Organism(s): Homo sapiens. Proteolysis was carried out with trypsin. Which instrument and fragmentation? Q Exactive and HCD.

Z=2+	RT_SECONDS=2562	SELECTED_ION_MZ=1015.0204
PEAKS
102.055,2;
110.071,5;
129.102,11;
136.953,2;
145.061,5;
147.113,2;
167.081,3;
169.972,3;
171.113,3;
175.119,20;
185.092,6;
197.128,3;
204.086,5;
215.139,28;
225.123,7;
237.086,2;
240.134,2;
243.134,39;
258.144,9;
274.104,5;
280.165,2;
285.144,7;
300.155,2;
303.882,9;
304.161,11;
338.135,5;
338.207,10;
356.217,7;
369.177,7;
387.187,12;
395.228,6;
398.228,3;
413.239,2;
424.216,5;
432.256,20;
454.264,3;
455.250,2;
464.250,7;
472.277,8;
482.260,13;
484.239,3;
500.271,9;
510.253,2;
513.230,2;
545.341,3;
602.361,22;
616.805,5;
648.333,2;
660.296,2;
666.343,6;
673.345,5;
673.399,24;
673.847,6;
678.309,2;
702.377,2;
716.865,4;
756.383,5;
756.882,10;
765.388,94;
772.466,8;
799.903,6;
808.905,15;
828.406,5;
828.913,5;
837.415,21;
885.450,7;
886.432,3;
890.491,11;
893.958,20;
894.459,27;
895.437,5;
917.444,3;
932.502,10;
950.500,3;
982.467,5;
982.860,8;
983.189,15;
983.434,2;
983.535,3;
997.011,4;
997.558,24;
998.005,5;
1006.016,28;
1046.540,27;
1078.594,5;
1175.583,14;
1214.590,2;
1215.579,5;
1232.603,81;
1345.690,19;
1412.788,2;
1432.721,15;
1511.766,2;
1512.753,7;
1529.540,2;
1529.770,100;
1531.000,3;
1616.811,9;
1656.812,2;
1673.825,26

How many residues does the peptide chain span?
A total of 19 residues.

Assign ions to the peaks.
102.055 -> a1 | 145.061 -> internal GS | 167.081 -> internal SP-H2O | 171.113 -> internal LG | 175.119 -> y1 | 185.092 -> internal SP | 215.139 -> a2 | 225.123 -> b2-H2O | 240.134 -> internal KE-H2O | 243.134 -> b2 | 258.144 -> internal KE | 300.155 -> internal LGE | 304.161 -> y2 | 338.207 -> b3-H2O | 356.217 -> b3 | 387.187 -> internal SLGE | 395.228 -> b4-H2O | 413.239 -> b4 | 432.256 -> y3 | 472.277 -> a5 | 482.260 -> b5-H2O | 484.239 -> internal PSLGE | 500.271 -> b5 | 545.341 -> y4 | 602.361 -> y5 | 616.805 -> y11^2 | 666.343 -> b7-H2O | 673.345 -> y12^2 | 673.399 -> y6 | 673.847 -> y12^2 M+1 | 716.865 -> y13^2 | 756.383 -> y14-H2O^2 | 756.882 -> y14-NH3^2 | 765.388 -> y14^2 | 772.466 -> y7 | 799.903 -> y15-H2O^2 | 808.905 -> y15^2 | 828.406 -> y16-H2O^2 | 828.913 -> y16-H2O^2 M+1 | 837.415 -> y16^2 | 885.450 -> y17-NH3^2 | 893.958 -> y17^2 | 894.459 -> y17^2 M+1 | 932.502 -> y8 | 950.500 -> y18^2 | 1006.016 -> prec-H2O^2 | 1046.540 -> y9 | 1175.583 -> y10 | 1214.590 -> y11-H2O | 1215.579 -> y11-NH3 | 1232.603 -> y11 | 1345.690 -> y12 | 1432.721 -> y13 | 1511.766 -> y14-H2O | 1512.753 -> y14-NH3 | 1529.770 -> y14 | 1616.811 -> y15 | 1656.812 -> y16-NH3 | 1673.825 -> y16

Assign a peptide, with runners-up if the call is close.
ELLGSPSLGENC(+57.02)VAGLKER (99%)

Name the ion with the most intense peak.
Ion: y14. m/z: 1529.770. Corresponds to the last 14 residues (PSLGENCVAGLKER), charge 1+.

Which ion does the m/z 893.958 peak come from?
m/z 893.958 is assigned as y17^2, that is, the last 17 residues (LGSPSLGENCVAGLKER), charge 2+.